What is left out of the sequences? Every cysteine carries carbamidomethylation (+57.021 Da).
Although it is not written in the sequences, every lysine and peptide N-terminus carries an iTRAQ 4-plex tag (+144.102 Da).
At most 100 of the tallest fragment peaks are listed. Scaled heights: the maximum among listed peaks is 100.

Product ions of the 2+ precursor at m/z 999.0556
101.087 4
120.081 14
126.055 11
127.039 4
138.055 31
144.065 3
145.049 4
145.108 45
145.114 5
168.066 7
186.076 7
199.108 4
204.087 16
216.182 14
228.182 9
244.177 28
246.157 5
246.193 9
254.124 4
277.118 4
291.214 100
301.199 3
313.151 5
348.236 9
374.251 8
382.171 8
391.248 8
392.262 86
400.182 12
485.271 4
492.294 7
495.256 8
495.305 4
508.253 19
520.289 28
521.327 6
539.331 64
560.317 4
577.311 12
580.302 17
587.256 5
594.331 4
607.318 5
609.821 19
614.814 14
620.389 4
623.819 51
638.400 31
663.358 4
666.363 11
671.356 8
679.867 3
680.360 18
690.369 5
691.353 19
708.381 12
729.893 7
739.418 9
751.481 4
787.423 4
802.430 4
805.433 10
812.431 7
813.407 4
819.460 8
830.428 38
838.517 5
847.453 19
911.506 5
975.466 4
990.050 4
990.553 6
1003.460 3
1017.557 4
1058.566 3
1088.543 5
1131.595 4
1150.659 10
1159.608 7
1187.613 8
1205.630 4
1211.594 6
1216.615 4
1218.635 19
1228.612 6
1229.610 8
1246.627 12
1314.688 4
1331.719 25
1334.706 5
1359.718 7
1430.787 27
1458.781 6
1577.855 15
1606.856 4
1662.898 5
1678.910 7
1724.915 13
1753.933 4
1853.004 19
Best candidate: VFEGNRPTNSIVFTK (high, 99%)
Modifications: only the fixed ones
Elemental formula: C85[13C]6H145N23[15N]2O25
Calculated monoisotopic mass: 1996.0985 Da
Mass error: -0.9 ppm
Matched intensity: 68%
Cleavages seen: 12 of 14
Protein: Glucose-6-phosphate isomerase (Gpi, P06745)
Residues: 467-481
Species: Mus musculus
Observed mass: 1996.097 Da
Peak identities:
120.081: imm(F)
145.108: intact tag
199.108: int PT
216.182: a1
244.177: b1
277.118: int FE
291.214: y1
313.151: int PTN
374.251: y2-18
391.248: b2
392.262: y2
400.182: int PTNS
492.294: a3
520.289: b3
539.331: y3
577.311: b4
580.302: b9^2
614.814: b10-18^2
620.389: y4-18
623.819: b10^2
638.400: y4
663.358: a5
671.356: b11-18^2
680.360: b11^2
691.353: b5
729.893: b12^2
739.418: y12^2
751.481: y5
819.460: a6
830.428: b6-17
838.517: y6
847.453: b6
990.050: precursor-18^2
990.553: precursor-17^2
1131.595: a9
1150.659: y9
1159.608: b9
1218.635: a10
1228.612: b10-18
1229.610: b10-17
1246.627: b10
1331.719: a11
1359.718: b11
1430.787: a12
1458.781: b12
1606.856: y13
1753.933: y14

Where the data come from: Sample species: Mus musculus. Sample conditions: material: sperm; itraq mix: Cmtm4 knockout and wild type. The proteins were cleaved with trypsin. The peptides were measured on Q Exactive.